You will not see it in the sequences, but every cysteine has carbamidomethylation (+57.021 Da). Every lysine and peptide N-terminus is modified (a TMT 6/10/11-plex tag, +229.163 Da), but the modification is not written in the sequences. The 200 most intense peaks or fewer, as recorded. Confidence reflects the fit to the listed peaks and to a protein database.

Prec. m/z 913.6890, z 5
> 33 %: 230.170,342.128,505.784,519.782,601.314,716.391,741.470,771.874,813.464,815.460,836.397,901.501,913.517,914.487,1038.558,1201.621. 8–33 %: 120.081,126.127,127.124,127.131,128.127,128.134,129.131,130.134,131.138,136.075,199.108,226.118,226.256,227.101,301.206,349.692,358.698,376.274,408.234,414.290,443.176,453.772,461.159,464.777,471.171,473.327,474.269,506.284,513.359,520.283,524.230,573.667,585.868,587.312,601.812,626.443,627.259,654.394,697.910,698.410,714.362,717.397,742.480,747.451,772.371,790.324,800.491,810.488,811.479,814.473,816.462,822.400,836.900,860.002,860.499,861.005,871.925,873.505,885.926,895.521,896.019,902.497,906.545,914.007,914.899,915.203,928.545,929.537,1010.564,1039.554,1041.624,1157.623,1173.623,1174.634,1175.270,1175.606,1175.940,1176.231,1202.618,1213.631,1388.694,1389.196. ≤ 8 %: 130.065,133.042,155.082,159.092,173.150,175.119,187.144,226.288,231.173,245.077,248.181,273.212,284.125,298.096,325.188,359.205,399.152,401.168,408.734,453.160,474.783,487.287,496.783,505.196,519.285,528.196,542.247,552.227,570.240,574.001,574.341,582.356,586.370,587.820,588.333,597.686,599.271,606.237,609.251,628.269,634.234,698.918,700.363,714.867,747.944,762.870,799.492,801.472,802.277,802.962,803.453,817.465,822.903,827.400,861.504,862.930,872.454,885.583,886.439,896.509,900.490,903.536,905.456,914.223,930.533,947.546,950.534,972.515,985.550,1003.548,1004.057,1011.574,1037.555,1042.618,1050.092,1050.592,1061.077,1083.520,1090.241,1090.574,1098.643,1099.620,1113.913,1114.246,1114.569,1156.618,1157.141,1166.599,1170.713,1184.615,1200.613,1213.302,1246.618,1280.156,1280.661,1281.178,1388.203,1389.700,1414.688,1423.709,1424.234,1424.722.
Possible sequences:
#1 AWTQVLLGQAEDKAEVDMDTDAPQVSHKPGGEPK	secure, 99%
PTMs: only the fixed ones; Monoisotopic mass: 4563.4091 Da; Intensity explained: 33%; Cleavages seen: 24 of 33; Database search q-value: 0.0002; Source protein: Cytoplasmic dynein 1 heavy chain 1 (DYNC1H1, Q14204); Location: 921-954; Organism: Homo sapiens; Neutral mass: 4563.409 Da
Matched peaks:
* 813.464 = y6
* 230.170 = tag ion
* 716.391 = b4
* 815.460 = b5
* 129.131 = reporter ion
* 860.002 = y12^2
* 928.545 = b6
* 128.134 = reporter ion
* 130.134 = reporter ion
* 127.131 = reporter ion
* 126.127 = reporter ion
* 860.499 = y12^2+i
* 473.327 = y2
* 127.124 = reporter ion
* 131.138 = reporter ion
* 128.127 = reporter ion
* 697.910 = y9^2
* 814.473 = y6+i
* 816.462 = b5+i
* 573.667 = y12^3
* 301.206 = b1
* 717.397 = b4+i
* 698.410 = y9^2+i
* 1175.606 = y27^3+i
* 1388.694 = b21^2+i
* 895.521 = y13^2
* 861.005 = y12^2+2i
* 896.019 = y13^2+i
* 1041.624 = b7
* 747.451 = y10^2
* 1175.270 = y27^3
* 585.868 = y7^2
* 376.274 = y1
* 811.479 = y11^2
* 654.394 = y8^2
* 1175.940 = y27^3+2i
* 1389.196 = b21^2+2i
* 574.001 = y12^3+i
* 861.504 = y12^2+3i
* 1050.592 = b15^2+i
* 1389.700 = b21^2+3i
* 1004.057 = y15^2+i
* 1388.203 = b21^2
* 1003.548 = y15^2
* 1099.620 = b16^2
* 1280.661 = b19^2+i
* 1098.643 = b8
* 1050.092 = b15^2
* 1423.709 = b22^2
* 586.370 = y7^2+i
* 588.333 = b3
* 1042.618 = b7+i
* 1157.141 = b17^2
* 1280.156 = b19^2
* 817.465 = b5+2i
* 284.125 = internal DAP
* 1061.077 = y16^2
* 325.188 = internal PQV
* 985.550 = b14^2
* 273.212 = a1
* 487.287 = b2
* 159.092 = W immonium
* 698.918 = y9^2+2i
* 1170.713 = y7
* 582.356 = internal SHK
* 1414.688 = b22-H2O^2
* 231.173 = tag ion+i
* 802.962 = y11-NH3^2

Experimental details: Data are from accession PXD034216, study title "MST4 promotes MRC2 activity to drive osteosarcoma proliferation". The sample was obtained from Homo sapiens. Conditions of this sample: strain: SaOS-2; material: osteosarcoma cells; tmt mix: MST4 overexpression and empty vector control, three replicates each. Proteolysis was carried out with trypsin. Setup: Orbitrap Fusion, HCD.